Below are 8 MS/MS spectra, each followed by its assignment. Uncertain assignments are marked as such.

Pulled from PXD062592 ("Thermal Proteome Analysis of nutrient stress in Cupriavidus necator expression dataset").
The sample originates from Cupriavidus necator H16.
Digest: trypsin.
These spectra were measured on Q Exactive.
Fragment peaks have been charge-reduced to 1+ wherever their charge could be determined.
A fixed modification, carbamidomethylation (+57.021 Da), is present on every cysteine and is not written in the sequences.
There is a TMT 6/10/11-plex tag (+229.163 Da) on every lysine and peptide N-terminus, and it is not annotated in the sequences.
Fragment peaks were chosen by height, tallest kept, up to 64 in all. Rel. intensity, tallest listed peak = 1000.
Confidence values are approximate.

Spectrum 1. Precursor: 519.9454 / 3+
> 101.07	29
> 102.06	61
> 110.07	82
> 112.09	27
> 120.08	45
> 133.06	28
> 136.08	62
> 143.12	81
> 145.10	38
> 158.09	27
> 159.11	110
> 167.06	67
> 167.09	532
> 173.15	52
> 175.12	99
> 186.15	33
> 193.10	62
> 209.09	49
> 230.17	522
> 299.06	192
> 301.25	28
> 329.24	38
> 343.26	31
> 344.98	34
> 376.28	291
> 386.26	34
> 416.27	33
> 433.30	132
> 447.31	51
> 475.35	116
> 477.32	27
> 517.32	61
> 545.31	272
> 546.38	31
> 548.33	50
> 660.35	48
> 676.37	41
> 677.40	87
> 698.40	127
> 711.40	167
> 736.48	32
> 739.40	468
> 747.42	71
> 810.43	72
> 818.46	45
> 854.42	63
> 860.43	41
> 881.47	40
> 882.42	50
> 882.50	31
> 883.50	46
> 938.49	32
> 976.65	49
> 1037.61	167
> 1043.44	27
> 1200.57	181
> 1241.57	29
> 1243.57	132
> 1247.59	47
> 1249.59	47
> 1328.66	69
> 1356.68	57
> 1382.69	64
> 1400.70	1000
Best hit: GSTANAEAGATK, carrying a sodium ion in place of a proton (+21.982 Da) at an undetermined site
Estimated confidence: speculative, 25%
Lower-ranked matches: other [fair, 75%]
What each peak is:
230.17	tag ion
376.28	y1
477.32	y2
660.35	b5
854.42	a7
881.47	y7-NH3
882.42	b7

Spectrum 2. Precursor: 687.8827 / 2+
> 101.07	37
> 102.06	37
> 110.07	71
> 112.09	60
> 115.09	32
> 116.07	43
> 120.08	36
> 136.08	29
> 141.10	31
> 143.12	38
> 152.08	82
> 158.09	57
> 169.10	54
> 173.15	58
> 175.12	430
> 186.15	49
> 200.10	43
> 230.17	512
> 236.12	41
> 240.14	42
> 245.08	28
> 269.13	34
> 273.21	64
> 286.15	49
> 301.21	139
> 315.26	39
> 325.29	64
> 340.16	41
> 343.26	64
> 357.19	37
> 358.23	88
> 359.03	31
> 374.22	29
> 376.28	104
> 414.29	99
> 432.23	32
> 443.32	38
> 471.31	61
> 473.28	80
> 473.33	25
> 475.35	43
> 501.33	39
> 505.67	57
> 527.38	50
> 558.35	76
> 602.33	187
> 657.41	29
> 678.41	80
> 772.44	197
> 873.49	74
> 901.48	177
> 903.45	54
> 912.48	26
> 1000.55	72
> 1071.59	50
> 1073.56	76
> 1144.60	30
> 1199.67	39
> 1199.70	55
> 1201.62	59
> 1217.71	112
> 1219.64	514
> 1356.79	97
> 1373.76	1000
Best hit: AGLSVDEVAQR with an M+1 precursor
Estimated confidence: firm, 99%
Lower-ranked matches: none close
Monoisotopic mass: 1372.7513 Da; Backbone bonds with an ion: 9 of 10; Order taken from the database: V5-D6
What each peak is:
101.07	imm(Q)
102.06	imm(E)
112.09	imm(R-NH3)
158.09	y1-NH3
175.12	y1
230.17	tag ion
273.21	a1
286.15	y2-NH3
301.21	b1
357.19	y3-NH3
358.23	b2
374.22	y3
443.32	a3
471.31	b3
473.28	y4
558.35	b4
602.33	y5
772.44	b6
873.49	a7
901.48	b7
903.45	y8
1000.55	b8
1071.59	b9
1073.56	y10
1373.76	parent

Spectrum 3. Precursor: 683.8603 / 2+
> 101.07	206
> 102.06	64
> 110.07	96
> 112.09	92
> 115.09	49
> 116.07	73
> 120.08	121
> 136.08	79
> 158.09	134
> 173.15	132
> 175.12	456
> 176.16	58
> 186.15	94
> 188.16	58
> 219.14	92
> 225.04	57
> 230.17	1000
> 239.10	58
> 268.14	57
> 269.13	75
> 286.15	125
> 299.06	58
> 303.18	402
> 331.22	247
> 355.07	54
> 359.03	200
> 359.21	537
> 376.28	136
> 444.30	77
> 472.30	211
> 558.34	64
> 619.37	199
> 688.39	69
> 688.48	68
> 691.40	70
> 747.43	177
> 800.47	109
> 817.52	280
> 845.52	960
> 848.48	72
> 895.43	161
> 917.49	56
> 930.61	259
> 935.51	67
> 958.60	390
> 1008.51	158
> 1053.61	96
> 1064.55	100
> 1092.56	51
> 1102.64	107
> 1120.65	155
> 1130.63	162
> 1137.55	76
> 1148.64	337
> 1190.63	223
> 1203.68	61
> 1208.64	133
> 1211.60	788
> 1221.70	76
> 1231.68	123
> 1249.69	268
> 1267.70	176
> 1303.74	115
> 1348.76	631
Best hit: EIFQTSEQR
Estimated confidence: firm, 99%
Lower-ranked matches: none close
Monoisotopic mass: 1365.7091 Da; Backbone bonds with an ion: 8 of 8; Order taken from the database: none
What each peak is:
101.07	imm(Q)
102.06	imm(E)
112.09	imm(R-NH3)
120.08	imm(F)
158.09	y1-NH3
175.12	y1
230.17	tag ion
286.15	y2-NH3
303.18	y2
331.22	a1
359.21	b1
444.30	a2
472.30	b2
619.37	b3
747.43	b4
848.48	b5
895.43	y7
917.49	b6-H2O
935.51	b6
1008.51	y8
1064.55	b7

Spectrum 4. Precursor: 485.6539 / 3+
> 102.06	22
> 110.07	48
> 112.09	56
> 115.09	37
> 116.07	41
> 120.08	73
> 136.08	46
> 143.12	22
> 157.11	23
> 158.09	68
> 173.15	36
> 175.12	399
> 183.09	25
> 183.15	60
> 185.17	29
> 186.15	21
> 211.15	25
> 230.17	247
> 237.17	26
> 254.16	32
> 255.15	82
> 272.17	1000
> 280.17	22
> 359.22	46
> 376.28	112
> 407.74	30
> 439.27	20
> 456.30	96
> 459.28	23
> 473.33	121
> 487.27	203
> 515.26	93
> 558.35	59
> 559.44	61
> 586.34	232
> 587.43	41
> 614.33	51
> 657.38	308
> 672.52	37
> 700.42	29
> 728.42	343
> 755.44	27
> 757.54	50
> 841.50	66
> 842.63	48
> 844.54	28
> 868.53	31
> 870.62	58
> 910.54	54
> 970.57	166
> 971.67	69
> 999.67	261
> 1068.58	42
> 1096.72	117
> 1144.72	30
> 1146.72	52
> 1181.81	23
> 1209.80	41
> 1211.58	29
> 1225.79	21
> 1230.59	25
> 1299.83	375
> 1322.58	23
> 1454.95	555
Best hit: KLGLQ(+0.98)PIAR
Estimated confidence: firm, 99%
Lower-ranked matches: none close
Monoisotopic mass: 1453.9386 Da; Backbone bonds with an ion: 8 of 8; Order taken from the database: none
What each peak is:
112.09	imm(R-NH3)
157.11	y1-H2O
158.09	y1-NH3
175.12	y1
230.17	tag ion
439.27	y4-NH3
456.30	y4
559.44	a1
587.43	b1
672.52	a2
755.44	y7
757.54	b3
842.63	a4
868.53	y8
870.62	b4
971.67	a5
999.67	b5
1096.72	b6
1181.81	a7
1209.80	b7
1454.95	parent

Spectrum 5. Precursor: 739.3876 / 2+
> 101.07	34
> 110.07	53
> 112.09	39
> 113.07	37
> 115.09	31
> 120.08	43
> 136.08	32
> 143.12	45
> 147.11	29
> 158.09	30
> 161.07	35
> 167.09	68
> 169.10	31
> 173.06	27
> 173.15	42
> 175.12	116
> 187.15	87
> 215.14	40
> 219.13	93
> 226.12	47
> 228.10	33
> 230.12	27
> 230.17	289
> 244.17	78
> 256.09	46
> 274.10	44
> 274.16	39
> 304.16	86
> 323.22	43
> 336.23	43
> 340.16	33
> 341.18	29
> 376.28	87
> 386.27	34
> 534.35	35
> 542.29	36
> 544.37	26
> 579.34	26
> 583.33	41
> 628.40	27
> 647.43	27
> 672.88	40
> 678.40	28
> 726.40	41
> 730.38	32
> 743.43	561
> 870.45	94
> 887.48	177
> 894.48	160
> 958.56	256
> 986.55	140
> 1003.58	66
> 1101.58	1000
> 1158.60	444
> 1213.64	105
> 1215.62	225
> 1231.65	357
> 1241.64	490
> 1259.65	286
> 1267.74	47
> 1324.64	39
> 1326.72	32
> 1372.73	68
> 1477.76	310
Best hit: RELDSGVDGTLS
Estimated confidence: firm, 99%
Lower-ranked matches: none close
Monoisotopic mass: 1476.7623 Da; Backbone bonds with an ion: 9 of 11; Order taken from the database: E2-L3, S5-G6
What each peak is:
112.09	imm(R-NH3)
173.06	internal DG
187.15	internal TL-CO
215.14	internal TL
219.13	y2
230.17	tag ion
256.09	internal DGT-H2O
274.10	internal DGT
386.27	b1
542.29	b8-H2O++
628.40	b3
726.40	b4-NH3
730.38	parent-H2O++
743.43	b4
870.45	b6-NH3
887.48	b6
958.56	a7
986.55	b7
1101.58	b8
1158.60	b9
1231.65	a10
1241.64	b10-H2O
1259.65	b10
1372.73	b11

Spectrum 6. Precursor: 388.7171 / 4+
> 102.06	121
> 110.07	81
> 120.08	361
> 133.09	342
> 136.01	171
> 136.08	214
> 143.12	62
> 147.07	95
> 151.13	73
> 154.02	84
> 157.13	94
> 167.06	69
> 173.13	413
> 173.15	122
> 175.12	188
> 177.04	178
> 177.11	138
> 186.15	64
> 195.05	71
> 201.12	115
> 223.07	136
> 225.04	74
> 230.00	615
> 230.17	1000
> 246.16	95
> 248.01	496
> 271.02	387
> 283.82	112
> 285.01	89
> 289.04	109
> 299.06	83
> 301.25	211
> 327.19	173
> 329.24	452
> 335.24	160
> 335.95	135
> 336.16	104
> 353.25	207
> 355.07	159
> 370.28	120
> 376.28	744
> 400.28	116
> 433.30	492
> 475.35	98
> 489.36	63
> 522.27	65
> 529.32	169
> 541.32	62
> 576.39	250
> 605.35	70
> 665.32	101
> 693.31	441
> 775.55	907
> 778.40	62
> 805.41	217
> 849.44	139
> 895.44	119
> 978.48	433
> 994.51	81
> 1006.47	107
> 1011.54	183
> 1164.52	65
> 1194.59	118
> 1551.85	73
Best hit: no peptide assigned

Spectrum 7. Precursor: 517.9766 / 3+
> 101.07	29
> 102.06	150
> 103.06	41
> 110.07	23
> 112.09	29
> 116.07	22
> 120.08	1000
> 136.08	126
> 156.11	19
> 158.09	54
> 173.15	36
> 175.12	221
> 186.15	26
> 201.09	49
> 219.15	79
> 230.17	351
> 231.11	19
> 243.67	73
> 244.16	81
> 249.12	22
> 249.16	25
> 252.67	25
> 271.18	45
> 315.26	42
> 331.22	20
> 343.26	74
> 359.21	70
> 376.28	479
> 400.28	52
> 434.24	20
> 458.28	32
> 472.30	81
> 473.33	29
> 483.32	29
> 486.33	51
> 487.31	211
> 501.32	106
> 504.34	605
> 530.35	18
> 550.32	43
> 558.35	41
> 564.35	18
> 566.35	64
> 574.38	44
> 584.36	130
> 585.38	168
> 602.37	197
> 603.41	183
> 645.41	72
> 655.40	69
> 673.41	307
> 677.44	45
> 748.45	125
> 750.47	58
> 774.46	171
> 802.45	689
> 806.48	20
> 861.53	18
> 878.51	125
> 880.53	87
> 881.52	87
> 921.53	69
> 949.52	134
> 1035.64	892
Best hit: LGTTAEFVQK
Estimated confidence: firm, 99%
Lower-ranked matches: none close
Monoisotopic mass: 1550.9074 Da; Backbone bonds with an ion: 9 of 9; Order taken from the database: none
What each peak is:
101.07	imm(Q)
102.06	imm(E)
120.08	imm(F)
201.09	internal AE
230.17	tag ion
244.16	y2-NH3++
252.67	y2++
315.26	a1
343.26	b1
376.28	y1
400.28	b2
473.33	a3
483.32	b3-H2O
486.33	y2-H2O
487.31	y2-NH3
501.32	b3
504.34	y2
574.38	a4
584.36	b4-H2O
602.37	b4
603.41	y3
645.41	a5
655.40	b5-H2O
673.41	b5
750.47	y4
774.46	a6
802.45	b6
921.53	a7
949.52	b7

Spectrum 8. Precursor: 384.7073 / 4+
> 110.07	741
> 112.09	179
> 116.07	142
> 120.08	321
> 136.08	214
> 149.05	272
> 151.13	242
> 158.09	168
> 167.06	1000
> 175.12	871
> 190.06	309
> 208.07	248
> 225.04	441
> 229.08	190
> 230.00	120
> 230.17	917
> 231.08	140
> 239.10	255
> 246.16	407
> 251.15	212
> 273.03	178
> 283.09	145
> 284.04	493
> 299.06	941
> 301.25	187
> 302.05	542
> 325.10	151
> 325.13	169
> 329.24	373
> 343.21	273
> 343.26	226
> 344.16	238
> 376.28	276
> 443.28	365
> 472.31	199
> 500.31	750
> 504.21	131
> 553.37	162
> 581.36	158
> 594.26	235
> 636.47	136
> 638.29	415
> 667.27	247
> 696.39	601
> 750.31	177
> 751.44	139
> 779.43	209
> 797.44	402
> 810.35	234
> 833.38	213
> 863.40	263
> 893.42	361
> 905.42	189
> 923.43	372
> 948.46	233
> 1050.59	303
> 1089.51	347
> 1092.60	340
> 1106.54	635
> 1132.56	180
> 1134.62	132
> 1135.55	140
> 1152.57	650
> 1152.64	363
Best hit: VGGGLLVQSPDAR, carrying a calcium ion in place of two protons (+37.947 Da) at an undetermined site
Estimated confidence: good, 90%
Lower-ranked matches: none close
What each peak is:
112.09	imm(R-NH3)
158.09	y1-NH3
175.12	y1
230.17	tag ion
246.16	y2
301.25	a1
329.24	b1
443.28	b3
472.31	a4
500.31	b4
810.35	y7
905.42	y8-H2O
923.43	y8
1132.56	y11-H2O